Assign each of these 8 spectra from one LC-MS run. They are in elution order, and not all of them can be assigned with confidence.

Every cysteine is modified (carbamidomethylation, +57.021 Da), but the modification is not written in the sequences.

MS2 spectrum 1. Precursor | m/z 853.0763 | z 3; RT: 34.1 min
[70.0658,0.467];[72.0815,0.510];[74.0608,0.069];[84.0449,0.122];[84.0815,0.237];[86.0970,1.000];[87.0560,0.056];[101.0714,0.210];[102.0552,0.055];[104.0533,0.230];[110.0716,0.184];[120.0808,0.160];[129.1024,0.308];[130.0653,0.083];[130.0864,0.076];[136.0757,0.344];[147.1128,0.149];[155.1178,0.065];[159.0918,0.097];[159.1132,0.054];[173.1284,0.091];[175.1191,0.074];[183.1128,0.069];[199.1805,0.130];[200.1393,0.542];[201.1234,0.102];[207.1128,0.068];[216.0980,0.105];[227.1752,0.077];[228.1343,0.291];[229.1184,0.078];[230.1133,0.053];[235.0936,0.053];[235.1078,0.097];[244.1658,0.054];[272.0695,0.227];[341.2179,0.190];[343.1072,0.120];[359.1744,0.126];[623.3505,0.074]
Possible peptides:
1) NIMMTQSPSSLAVSAGEKVTMSCK (confidence 0.60)
Ions assigned:
[70.0658,0.467] (Imm-P);[72.0815,0.510] (Imm-V);[74.0608,0.069] (y1²⁺);[84.0449,0.122] (Imm-E-H2O);[84.0815,0.237] (Imm-K-NH3);[86.0970,1.000] (Imm-L/I);[87.0560,0.056] (a1);[101.0714,0.210] (Imm-Q);[102.0552,0.055] (Imm-E);[104.0533,0.230] (Imm-M);[110.0716,0.184] (unassigned);[120.0808,0.160] (unassigned);[129.1024,0.308] (y1-H2O);[130.0653,0.083] (unassigned);[130.0864,0.076] (y1-NH3);[136.0757,0.344] (unassigned);[147.1128,0.149] (y1);[155.1178,0.065] (unassigned);[159.0918,0.097] (unassigned);[159.1132,0.054] (unassigned);[173.1284,0.091] (internal-SL-CO);[175.1191,0.074] (unassigned);[183.1128,0.069] (internal-SL-H2O);[199.1805,0.130] (unassigned);[200.1393,0.542] (a2);[201.1234,0.102] (internal-SL);[207.1128,0.068] (unassigned);[216.0980,0.105] (internal-QS);[227.1752,0.077] (unassigned);[228.1343,0.291] (b2);[229.1184,0.078] (unassigned);[230.1133,0.053] (internal-TQ);[235.0936,0.053] (unassigned);[235.1078,0.097] (unassigned);[244.1658,0.054] (unassigned);[272.0695,0.227] (unassigned);[341.2179,0.190] (unassigned);[343.1072,0.120] (unassigned);[359.1744,0.126] (b3);[623.3505,0.074] (unassigned)

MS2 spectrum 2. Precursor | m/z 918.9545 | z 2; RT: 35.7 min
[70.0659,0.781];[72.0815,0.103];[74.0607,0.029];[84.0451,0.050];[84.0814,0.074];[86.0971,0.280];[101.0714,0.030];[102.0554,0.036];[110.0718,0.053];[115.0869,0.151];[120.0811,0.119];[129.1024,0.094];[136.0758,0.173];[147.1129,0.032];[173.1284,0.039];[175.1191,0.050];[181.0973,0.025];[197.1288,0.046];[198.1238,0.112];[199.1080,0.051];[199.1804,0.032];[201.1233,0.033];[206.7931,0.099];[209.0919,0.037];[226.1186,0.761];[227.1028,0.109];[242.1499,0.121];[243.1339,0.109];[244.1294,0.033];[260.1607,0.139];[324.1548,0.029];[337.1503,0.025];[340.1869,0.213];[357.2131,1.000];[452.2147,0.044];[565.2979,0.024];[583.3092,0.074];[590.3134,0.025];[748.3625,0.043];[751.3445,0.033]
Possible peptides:
1) SFLREDTLYEPEPQI (confidence 0.90)
Modifications: none | Bonds covered: 4 of 14 | Source protein: Inositol polyphosphate 5-phosphatase K (Inpp5k, Q8C5L6) | Location: 454-468 | Order taken from the database: S1-D6, T7-E10, P11-E12, Q14-I15
Ions assigned:
[70.0659,0.781] (Imm-P);[72.0815,0.103] (unassigned);[74.0607,0.029] (Imm-T);[84.0451,0.050] (Imm-E-H2O);[84.0814,0.074] (unassigned);[86.0971,0.280] (Imm-L/I);[101.0714,0.030] (Imm-Q);[102.0554,0.036] (Imm-E);[110.0718,0.053] (unassigned);[115.0869,0.151] (unassigned);[120.0811,0.119] (Imm-F);[129.1024,0.094] (unassigned);[136.0758,0.173] (Imm-Y);[147.1129,0.032] (unassigned);[173.1284,0.039] (unassigned);[175.1191,0.050] (unassigned);[181.0973,0.025] (unassigned);[197.1288,0.046] (unassigned);[198.1238,0.112] (internal-PQ-CO);[199.1080,0.051] (internal-EP-CO);[199.1804,0.032] (unassigned);[201.1233,0.033] (unassigned);[206.7931,0.099] (unassigned);[209.0919,0.037] (internal-EP-H2O);[226.1186,0.761] (internal-PQ);[227.1028,0.109] (internal-EP);[242.1499,0.121] (y2-H2O);[243.1339,0.109] (y2-NH3);[244.1294,0.033] (unassigned);[260.1607,0.139] (y2);[324.1548,0.029] (internal-PEP);[337.1503,0.025] (unassigned);[340.1869,0.213] (y3-NH3);[357.2131,1.000] (y3);[452.2147,0.044] (internal-PEPQ);[565.2979,0.024] (y5-H2O);[583.3092,0.074] (y5);[590.3134,0.025] (unassigned);[748.3625,0.043] (b6);[751.3445,0.033] (unassigned)

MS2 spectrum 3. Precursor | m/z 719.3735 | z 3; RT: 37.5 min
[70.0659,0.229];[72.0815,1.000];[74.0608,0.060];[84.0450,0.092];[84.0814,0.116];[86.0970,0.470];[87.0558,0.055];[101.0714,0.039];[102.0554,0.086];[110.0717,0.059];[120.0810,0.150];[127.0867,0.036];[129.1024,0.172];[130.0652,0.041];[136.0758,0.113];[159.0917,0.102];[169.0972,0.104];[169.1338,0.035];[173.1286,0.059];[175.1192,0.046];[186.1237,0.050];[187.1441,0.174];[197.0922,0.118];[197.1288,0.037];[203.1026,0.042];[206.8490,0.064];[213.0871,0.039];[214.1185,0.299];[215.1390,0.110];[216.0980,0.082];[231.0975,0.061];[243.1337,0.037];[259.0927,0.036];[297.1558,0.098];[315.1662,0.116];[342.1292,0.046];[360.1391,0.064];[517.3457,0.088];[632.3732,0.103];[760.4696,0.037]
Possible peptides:
1) VNTLETEEWFFKDITRK (confidence 0.90)
Modifications: none | Bonds covered: 6 of 16 | Source protein: Tyrosine-protein kinase Lyn (Lyn, P25911) | Location: 121-137 | Order taken from the database: V1-N2, L4-F11, I14-R16
Ions assigned:
[70.0659,0.229] (unassigned);[72.0815,1.000] (Imm-V);[74.0608,0.060] (y1²⁺);[84.0450,0.092] (Imm-E-H2O);[84.0814,0.116] (Imm-K-NH3);[86.0970,0.470] (Imm-L/I);[87.0558,0.055] (Imm-N);[101.0714,0.039] (unassigned);[102.0554,0.086] (Imm-E);[110.0717,0.059] (unassigned);[120.0810,0.150] (Imm-F);[127.0867,0.036] (unassigned);[129.1024,0.172] (y1-H2O);[130.0652,0.041] (unassigned);[136.0758,0.113] (unassigned);[159.0917,0.102] (Imm-W);[169.0972,0.104] (unassigned);[169.1338,0.035] (unassigned);[173.1286,0.059] (unassigned);[175.1192,0.046] (unassigned);[186.1237,0.050] (a2);[187.1441,0.174] (internal-TL-CO);[197.0922,0.118] (b2-NH3);[197.1288,0.037] (internal-TL-H2O);[203.1026,0.042] (internal-ET-CO);[206.8490,0.064] (unassigned);[213.0871,0.039] (internal-ET-H2O);[214.1185,0.299] (b2);[215.1390,0.110] (internal-TL);[216.0980,0.082] (internal-NT);[231.0975,0.061] (internal-ET);[243.1337,0.037] (internal-LE);[259.0927,0.036] (internal-EE);[297.1558,0.098] (b3-H2O);[315.1662,0.116] (b3);[342.1292,0.046] (internal-ETE-H2O);[360.1391,0.064] (internal-ETE);[517.3457,0.088] (y4);[632.3732,0.103] (y5);[760.4696,0.037] (y6)

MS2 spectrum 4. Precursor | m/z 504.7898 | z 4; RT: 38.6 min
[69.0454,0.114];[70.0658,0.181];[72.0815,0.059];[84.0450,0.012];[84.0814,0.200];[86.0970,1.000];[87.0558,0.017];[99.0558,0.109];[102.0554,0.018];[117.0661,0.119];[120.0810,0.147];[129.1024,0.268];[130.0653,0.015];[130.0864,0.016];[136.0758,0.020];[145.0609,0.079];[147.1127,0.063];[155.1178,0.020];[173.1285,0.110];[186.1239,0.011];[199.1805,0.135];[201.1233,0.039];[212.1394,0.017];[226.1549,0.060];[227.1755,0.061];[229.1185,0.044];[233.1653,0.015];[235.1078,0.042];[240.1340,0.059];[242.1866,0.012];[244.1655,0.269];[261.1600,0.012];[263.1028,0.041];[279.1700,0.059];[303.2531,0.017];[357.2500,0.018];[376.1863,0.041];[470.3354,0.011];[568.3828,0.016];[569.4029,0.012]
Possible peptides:
1) GSLLDFLKSDEGGKVLLPK (confidence 0.90)
Modifications: none | Bonds covered: 6 of 18 | Source protein: Tyrosine-protein kinase Lyn (Lyn, P25911) | Location: 325-343 | Order taken from the database: G1-S2, L3-K14
Ions assigned:
[69.0454,0.114] (unassigned);[70.0658,0.181] (Imm-P);[72.0815,0.059] (Imm-V);[84.0450,0.012] (Imm-E-H2O);[84.0814,0.200] (Imm-K-NH3);[86.0970,1.000] (Imm-L/I);[87.0558,0.017] (unassigned);[99.0558,0.109] (unassigned);[102.0554,0.018] (Imm-E);[117.0661,0.119] (a2);[120.0810,0.147] (Imm-F);[129.1024,0.268] (y1-H2O);[130.0653,0.015] (unassigned);[130.0864,0.016] (y1-NH3);[136.0758,0.020] (unassigned);[145.0609,0.079] (b2);[147.1127,0.063] (y1);[155.1178,0.020] (unassigned);[173.1285,0.110] (internal-SL-CO);[186.1239,0.011] (internal-GK);[199.1805,0.135] (internal-LL-CO);[201.1233,0.039] (internal-SL);[212.1394,0.017] (unassigned);[226.1549,0.060] (y2-H2O);[227.1755,0.061] (internal-LL);[229.1185,0.044] (internal-LD);[233.1653,0.015] (internal-FL-CO);[235.1078,0.042] (internal-DF-CO);[240.1340,0.059] (b3-H2O);[242.1866,0.012] (internal-LK);[244.1655,0.269] (y2);[261.1600,0.012] (internal-FL);[263.1028,0.041] (internal-DF);[279.1700,0.059] (unassigned);[303.2531,0.017] (unassigned);[357.2500,0.018] (y3);[376.1863,0.041] (internal-LDF);[470.3354,0.011] (y4);[568.3828,0.016] (unassigned);[569.4029,0.012] (y5)

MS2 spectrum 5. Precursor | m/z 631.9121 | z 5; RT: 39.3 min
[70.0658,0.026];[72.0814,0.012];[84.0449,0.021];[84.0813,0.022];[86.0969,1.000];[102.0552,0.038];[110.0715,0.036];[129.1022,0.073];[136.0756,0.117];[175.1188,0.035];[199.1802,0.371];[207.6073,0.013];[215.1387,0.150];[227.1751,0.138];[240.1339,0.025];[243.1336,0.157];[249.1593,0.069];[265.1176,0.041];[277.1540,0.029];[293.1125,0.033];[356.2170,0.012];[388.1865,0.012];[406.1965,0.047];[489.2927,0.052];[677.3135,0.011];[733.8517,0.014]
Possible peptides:
1) LLLEYLEEKYEEHLYERDEGDKWR (confidence 0.60)
Ions assigned:
[70.0658,0.026] (unassigned);[72.0814,0.012] (unassigned);[84.0449,0.021] (Imm-E-H2O);[84.0813,0.022] (Imm-K-NH3);[86.0969,1.000] (Imm-L/I);[102.0552,0.038] (Imm-E);[110.0715,0.036] (Imm-H);[129.1022,0.073] (unassigned);[136.0756,0.117] (Imm-Y);[175.1188,0.035] (y1);[199.1802,0.371] (a2);[207.6073,0.013] (unassigned);[215.1387,0.150] (internal-LE-CO);[227.1751,0.138] (b2);[240.1339,0.025] (unassigned);[243.1336,0.157] (internal-LE);[249.1593,0.069] (internal-YL-CO);[265.1176,0.041] (internal-EY-CO);[277.1540,0.029] (internal-YL);[293.1125,0.033] (internal-EY);[356.2170,0.012] (internal-LLE);[388.1865,0.012] (internal-LEY-H2O);[406.1965,0.047] (internal-LEY);[489.2927,0.052] (y3);[677.3135,0.011] (y10²⁺);[733.8517,0.014] (y11²⁺)

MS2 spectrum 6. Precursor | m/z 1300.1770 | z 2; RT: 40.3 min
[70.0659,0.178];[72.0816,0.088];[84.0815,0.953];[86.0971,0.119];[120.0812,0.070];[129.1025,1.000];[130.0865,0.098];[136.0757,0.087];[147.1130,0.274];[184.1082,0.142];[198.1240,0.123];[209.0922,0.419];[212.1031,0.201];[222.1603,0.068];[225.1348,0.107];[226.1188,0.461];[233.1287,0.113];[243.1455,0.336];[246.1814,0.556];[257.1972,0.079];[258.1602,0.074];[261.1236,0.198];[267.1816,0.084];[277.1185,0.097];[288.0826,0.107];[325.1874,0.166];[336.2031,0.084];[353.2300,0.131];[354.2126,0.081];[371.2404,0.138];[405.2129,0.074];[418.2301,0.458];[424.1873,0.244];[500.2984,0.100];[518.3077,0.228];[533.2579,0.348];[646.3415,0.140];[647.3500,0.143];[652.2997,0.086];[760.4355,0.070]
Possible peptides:
1) NKKFELGLEFPNLPYYIDGDVK (confidence 0.90)
Modifications: none | Bonds covered: 10 of 21 | Source protein: Glutathione S-transferase class-mu 26 kDa isozyme (P08515) | Location: 43-64 | Order taken from the database: N1-K2, G7-Y16, G19-D20
Ions assigned:
[70.0659,0.178] (Imm-P);[72.0816,0.088] (Imm-V);[84.0815,0.953] (Imm-K-NH3);[86.0971,0.119] (Imm-L/I);[120.0812,0.070] (Imm-F);[129.1025,1.000] (y1-H2O);[130.0865,0.098] (y1-NH3);[136.0757,0.087] (Imm-Y);[147.1130,0.274] (y1);[184.1082,0.142] (internal-PN-CO);[198.1240,0.123] (unassigned);[209.0922,0.419] (unassigned);[212.1031,0.201] (internal-PN);[222.1603,0.068] (unassigned);[225.1348,0.107] (b2-H2O);[226.1188,0.461] (b2-NH3);[233.1287,0.113] (internal-PY-CO);[243.1455,0.336] (b2);[246.1814,0.556] (y2);[257.1972,0.079] (internal-KK);[258.1602,0.074] (unassigned);[261.1236,0.198] (internal-PY);[267.1816,0.084] (unassigned);[277.1185,0.097] (internal-FE);[288.0826,0.107] (internal-DGD);[325.1874,0.166] (internal-PNL);[336.2031,0.084] (unassigned);[353.2300,0.131] (b3-H2O);[354.2126,0.081] (b3-NH3);[371.2404,0.138] (b3);[405.2129,0.074] (internal-KFE);[418.2301,0.458] (y4);[424.1873,0.244] (internal-PYY);[500.2984,0.100] (b4-H2O);[518.3077,0.228] (b4);[533.2579,0.348] (y5);[646.3415,0.140] (y6);[647.3500,0.143] (b5);[652.2997,0.086] (internal-PYYID);[760.4355,0.070] (b6)

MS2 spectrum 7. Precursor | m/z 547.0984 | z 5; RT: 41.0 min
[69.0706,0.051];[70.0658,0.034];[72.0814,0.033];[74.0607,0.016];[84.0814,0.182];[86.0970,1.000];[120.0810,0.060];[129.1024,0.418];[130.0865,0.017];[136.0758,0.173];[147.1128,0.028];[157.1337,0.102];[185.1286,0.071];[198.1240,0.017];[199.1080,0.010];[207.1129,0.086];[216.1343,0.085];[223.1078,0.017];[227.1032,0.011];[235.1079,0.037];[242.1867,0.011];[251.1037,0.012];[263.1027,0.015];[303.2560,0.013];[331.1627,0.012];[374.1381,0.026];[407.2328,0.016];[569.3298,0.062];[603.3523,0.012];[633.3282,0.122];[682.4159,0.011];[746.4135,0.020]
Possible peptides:
1) IAYSKDFETLKVDFLSKLPEM(+15.99)LK (confidence 0.60)
Ions assigned:
[69.0706,0.051] (unassigned);[70.0658,0.034] (Imm-P);[72.0814,0.033] (Imm-V);[74.0607,0.016] (y1²⁺);[84.0814,0.182] (Imm-K-NH3);[86.0970,1.000] (Imm-L/I);[120.0810,0.060] (Imm-F);[129.1024,0.418] (y1-H2O);[130.0865,0.017] (y1-NH3);[136.0758,0.173] (Imm-Y);[147.1128,0.028] (y1);[157.1337,0.102] (a2);[185.1286,0.071] (b2);[198.1240,0.017] (internal-SK-H2O);[199.1080,0.010] (internal-PE-CO);[207.1129,0.086] (internal-AY-CO);[216.1343,0.085] (internal-SK);[223.1078,0.017] (internal-YS-CO);[227.1032,0.011] (internal-PE);[235.1079,0.037] (internal-AY);[242.1867,0.011] (y2-H2O);[251.1037,0.012] (internal-YS);[263.1027,0.015] (internal-DF);[303.2560,0.013] (unassigned);[331.1627,0.012] (b6-NH3²⁺);[374.1381,0.026] (internal-PEM(+15.99));[407.2328,0.016] (y3);[569.3298,0.062] (y5-CH4SO);[603.3523,0.012] (unassigned);[633.3282,0.122] (y5);[682.4159,0.011] (y6-CH4SO);[746.4135,0.020] (y6)

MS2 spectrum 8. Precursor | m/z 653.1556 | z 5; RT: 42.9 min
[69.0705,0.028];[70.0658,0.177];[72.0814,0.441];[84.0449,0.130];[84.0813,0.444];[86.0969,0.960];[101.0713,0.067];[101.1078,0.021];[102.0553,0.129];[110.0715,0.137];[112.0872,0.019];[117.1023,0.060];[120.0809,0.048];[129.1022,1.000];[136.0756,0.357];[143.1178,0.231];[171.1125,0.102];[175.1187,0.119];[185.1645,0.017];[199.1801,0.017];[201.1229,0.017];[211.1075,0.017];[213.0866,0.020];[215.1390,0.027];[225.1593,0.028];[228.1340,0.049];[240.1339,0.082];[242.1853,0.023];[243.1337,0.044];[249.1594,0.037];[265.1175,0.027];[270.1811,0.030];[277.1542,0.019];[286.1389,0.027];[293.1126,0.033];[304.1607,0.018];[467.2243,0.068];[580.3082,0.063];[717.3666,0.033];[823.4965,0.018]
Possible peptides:
1) IKGLVQPTRLLLEYLEEKYEEHLYER (confidence 0.60)
Ions assigned:
[69.0705,0.028] (unassigned);[70.0658,0.177] (Imm-P);[72.0814,0.441] (Imm-V);[84.0449,0.130] (Imm-E-H2O);[84.0813,0.444] (Imm-K-NH3);[86.0969,0.960] (Imm-L/I);[101.0713,0.067] (Imm-Q);[101.1078,0.021] (Imm-K);[102.0553,0.129] (Imm-E);[110.0715,0.137] (Imm-H);[112.0872,0.019] (Imm-R-NH3);[117.1023,0.060] (unassigned);[120.0809,0.048] (unassigned);[129.1022,1.000] (unassigned);[136.0756,0.357] (Imm-Y);[143.1178,0.231] (internal-GL-CO);[171.1125,0.102] (internal-GL);[175.1187,0.119] (y1);[185.1645,0.017] (unassigned);[199.1801,0.017] (unassigned);[201.1229,0.017] (unassigned);[211.1075,0.017] (unassigned);[213.0866,0.020] (unassigned);[215.1390,0.027] (internal-LE-CO);[225.1593,0.028] (b2-NH3);[228.1340,0.049] (internal-VQ);[240.1339,0.082] (unassigned);[242.1853,0.023] (b2);[243.1337,0.044] (internal-LE);[249.1594,0.037] (internal-YL-CO);[265.1175,0.027] (internal-EY-CO);[270.1811,0.030] (internal-GLV);[277.1542,0.019] (internal-YL);[286.1389,0.027] (unassigned);[293.1126,0.033] (internal-EY);[304.1607,0.018] (y2);[467.2243,0.068] (y3);[580.3082,0.063] (y4);[717.3666,0.033] (y5);[823.4965,0.018] (unassigned)

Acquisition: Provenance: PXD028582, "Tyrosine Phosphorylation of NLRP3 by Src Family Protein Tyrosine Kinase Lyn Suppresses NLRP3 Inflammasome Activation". Derived from Mus musculus. The study asks how the NLRP3 inflammasome is regulated, focusing on tyrosine phosphorylation of NLRP3 by the Src family kinase Lyn after inflammasome stimulation. Mass spectrometry was used to map phosphorylation sites on NLRP3, identifying Tyr918. Only one run is deposited, apparently from ATP-stimulated material. Enzymatic digestion was performed using trypsin. Tandem mass spectra were obtained on Q Exactive HF.